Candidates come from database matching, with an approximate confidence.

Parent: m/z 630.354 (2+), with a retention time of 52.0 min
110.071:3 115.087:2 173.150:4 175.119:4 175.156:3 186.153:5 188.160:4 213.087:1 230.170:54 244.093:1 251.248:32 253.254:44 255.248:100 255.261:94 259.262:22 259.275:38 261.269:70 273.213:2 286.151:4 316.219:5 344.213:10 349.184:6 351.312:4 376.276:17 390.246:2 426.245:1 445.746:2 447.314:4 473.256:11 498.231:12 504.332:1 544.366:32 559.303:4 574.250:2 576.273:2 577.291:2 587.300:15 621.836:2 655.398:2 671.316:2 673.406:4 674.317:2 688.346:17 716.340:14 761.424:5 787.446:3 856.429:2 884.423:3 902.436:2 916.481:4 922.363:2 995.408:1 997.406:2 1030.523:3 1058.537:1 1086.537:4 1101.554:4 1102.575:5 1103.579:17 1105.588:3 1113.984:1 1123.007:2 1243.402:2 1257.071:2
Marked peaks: whole tag = 230.170, a1 = 316.219, b1 = 344.213, y1 = 376.276, y2 = 447.314, b2 = 473.256, y3 = 544.366, a3 = 559.303, b3 = 587.300, prec-NH3++ = 621.836, y4-H2O = 655.398, y4 = 673.406, a4 = 688.346, b4 = 716.340, y5 = 787.446, b6 = 884.423
Shortlist:
1) (tmt)-NENEPAK(tmt) (0.99)
Modified residues: a TMT 6/10/11-plex tag on the N-terminus and a TMT 6/10/11-plex tag on K7
Backbone bonds with an ion: 6 of 6
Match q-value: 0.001
Protein: Cytochrome b5 heme-binding domain-containing protein (MGAL_10B090606, A0A8B6EGJ7)
Protein positions: 35-41
Protein's organism: Mytilus galloprovincialis
Neutral mass: 1258.693 Da
Residues whose order the peaks leave open: none

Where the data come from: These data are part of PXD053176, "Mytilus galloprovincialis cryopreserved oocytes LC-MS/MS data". Species of origin: Mytilus galloprovincialis. Experimental condition: material: oocytes; multiplexed conditions: seawater control, DMSO 1.5 M, ethylene glycol 1.5 M, each cryoprotectant with flash freezing or monitored slow freezing; fraction: 1. Digestion was done with trypsin. Tandem mass spectra were obtained on LTQ Orbitrap Elite.